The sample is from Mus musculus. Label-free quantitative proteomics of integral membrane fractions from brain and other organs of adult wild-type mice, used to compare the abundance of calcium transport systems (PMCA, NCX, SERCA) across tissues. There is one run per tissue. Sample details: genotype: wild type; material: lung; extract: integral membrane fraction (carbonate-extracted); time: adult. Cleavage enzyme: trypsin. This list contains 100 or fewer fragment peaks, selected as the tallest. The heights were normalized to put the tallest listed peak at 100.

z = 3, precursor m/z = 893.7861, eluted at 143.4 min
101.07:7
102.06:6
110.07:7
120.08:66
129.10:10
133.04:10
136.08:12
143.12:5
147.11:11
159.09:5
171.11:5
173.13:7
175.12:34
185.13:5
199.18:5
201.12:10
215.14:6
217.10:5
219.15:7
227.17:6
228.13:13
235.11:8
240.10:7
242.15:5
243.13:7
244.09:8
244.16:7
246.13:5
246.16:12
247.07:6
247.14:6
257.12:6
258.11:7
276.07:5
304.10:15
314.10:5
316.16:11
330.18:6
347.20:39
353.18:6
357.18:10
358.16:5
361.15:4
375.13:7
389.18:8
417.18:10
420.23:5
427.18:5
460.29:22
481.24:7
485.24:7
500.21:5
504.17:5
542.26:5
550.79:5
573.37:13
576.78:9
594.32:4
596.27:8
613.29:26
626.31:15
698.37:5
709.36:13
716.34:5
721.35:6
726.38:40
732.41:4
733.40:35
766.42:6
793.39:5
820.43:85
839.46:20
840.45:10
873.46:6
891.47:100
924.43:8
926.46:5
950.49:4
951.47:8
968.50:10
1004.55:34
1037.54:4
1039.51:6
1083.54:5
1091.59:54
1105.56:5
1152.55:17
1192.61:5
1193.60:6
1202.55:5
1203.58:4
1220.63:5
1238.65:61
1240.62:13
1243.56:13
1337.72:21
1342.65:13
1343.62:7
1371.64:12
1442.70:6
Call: LNEQQILEDC(+57.02)VVFSLASC(+57.02)IITAR
Match confidence: secure
PTMs: carbamidomethylation on C10 and carbamidomethylation on C18 | Chemical formula: C115H191N31O38S2 | Explained intensity: 73% | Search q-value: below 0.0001 | Protein match: Cytochrome P450 20A1 (Cyp20a1, Q8BKE6) | Location: 261-283 | Precursor neutral mass: 2678.336 Da | Residues the ladder does not order: L1-N2
Peak labels: y1 175.12, y2 246.16, y3 347.20, y4 460.29, y5 573.37, y6 733.40, y7 820.43, y8 891.47, y9 1004.55, y10 1091.59, y11 1238.65, y12 1337.72, b2 228.13, b3 357.18, b4 485.24, b5 613.29, b6 726.38, b7 839.46, b8 968.50, b9 1083.54, b10 1243.56, y3-NH3 330.18, y8-H2O 873.46, b5-NH3 596.27, b6-NH3 709.36, b8-H2O 950.49, b8-NH3 951.47, internal-SL-CO 173.13, internal-LA 185.13, internal-IL-CO 199.18, internal-SL 201.12, internal-IT 215.14, internal-FS-H2O 217.10, internal-VF-CO 219.15, internal-IL 227.17, internal-FS 235.11, internal-EQ-H2O 240.10, internal-QI 242.15, internal-LE 243.13, internal-NE 244.09, internal-VF 247.14, internal-QQ 257.12, internal-EQ 258.11, internal-DC(+57.02) 276.07, internal-LED 358.16, internal-SC(+57.02)I 361.15, internal-DC(+57.02)V 375.13, internal-NEQQ 500.21, internal-EDC(+57.02)V 504.17, immonium Q 101.07, immonium E 102.06, immonium F 120.08, immonium C(cam) 133.04